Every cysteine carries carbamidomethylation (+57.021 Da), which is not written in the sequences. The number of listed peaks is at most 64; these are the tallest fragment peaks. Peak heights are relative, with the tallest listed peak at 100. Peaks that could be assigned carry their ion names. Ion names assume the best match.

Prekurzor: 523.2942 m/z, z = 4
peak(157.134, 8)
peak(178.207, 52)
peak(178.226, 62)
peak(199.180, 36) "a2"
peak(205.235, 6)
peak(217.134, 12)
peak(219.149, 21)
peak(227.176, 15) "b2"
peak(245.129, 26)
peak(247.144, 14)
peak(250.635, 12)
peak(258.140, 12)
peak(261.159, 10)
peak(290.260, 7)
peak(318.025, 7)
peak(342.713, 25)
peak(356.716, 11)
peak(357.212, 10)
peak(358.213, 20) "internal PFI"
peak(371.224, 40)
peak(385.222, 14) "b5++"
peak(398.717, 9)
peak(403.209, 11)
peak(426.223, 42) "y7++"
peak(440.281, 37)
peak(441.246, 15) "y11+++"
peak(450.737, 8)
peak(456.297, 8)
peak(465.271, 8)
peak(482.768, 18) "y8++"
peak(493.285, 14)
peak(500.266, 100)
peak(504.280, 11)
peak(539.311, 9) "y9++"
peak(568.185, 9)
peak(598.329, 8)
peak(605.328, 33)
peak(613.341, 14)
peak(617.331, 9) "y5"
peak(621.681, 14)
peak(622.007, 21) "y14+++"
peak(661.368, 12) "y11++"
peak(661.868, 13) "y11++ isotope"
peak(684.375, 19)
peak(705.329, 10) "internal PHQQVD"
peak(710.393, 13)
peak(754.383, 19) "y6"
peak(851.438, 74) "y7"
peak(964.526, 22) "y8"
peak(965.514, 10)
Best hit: LLHK[GG]YPFILPHQQVDK (high)
Bonds covered: 7 of 15 | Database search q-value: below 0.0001 | Neutral mass: 2089.148 Da

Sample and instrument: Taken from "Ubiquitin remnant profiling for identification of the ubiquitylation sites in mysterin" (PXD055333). Species sampled: Homo sapiens. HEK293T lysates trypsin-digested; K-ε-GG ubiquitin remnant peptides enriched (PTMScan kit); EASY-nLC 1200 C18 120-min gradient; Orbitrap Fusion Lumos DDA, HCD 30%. Experimental condition: strain: HEK293T; material: cells; genotype: mysterin RING finger and ATPase mutant (H4014N/K2426A/K2775A) overexpression; extract: K-ε-GG ubiquitin remnant peptide enrichment. Enzymatic digestion was performed using trypsin. The fragmentation method was HCD, and the measurements were made on Orbitrap Fusion Lumos.